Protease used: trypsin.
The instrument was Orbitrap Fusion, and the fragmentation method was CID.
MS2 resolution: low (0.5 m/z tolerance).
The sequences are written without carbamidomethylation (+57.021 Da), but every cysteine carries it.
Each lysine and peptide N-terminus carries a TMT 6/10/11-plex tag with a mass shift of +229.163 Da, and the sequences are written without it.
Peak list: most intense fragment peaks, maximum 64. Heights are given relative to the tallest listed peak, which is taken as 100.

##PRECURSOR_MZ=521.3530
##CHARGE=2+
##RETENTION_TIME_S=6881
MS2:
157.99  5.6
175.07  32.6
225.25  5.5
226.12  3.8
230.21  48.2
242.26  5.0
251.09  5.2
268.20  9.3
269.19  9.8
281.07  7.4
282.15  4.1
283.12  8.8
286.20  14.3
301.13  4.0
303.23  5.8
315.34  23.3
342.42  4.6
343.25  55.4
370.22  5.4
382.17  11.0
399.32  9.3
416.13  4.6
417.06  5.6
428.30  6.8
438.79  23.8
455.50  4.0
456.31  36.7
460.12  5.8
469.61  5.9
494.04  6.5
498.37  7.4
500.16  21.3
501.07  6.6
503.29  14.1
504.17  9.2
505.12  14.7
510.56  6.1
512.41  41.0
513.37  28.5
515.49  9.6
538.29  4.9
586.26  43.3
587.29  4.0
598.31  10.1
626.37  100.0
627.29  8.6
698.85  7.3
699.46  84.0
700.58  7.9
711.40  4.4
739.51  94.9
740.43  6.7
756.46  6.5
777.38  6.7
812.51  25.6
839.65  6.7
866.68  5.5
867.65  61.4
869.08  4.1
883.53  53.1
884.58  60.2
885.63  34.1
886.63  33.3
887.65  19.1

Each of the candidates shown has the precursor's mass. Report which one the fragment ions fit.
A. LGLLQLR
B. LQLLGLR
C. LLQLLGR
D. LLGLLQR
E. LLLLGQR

D

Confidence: near certain
Labelled peaks: 157.99: y1-NH3, 175.07: y1, 286.20: y2-NH3, 303.23: y2, 315.34: a1, 343.25: b1, 416.13: y3, 428.30: a2, 456.31: b2, 512.41: parent-H2O++, 513.37: b3, 586.26: y5, 587.29: y5 iso1, 626.37: b4, 627.29: b4 iso1, 699.46: y6, 700.58: y6 iso1, 739.51: b5, 740.43: b5 iso1, 867.65: b6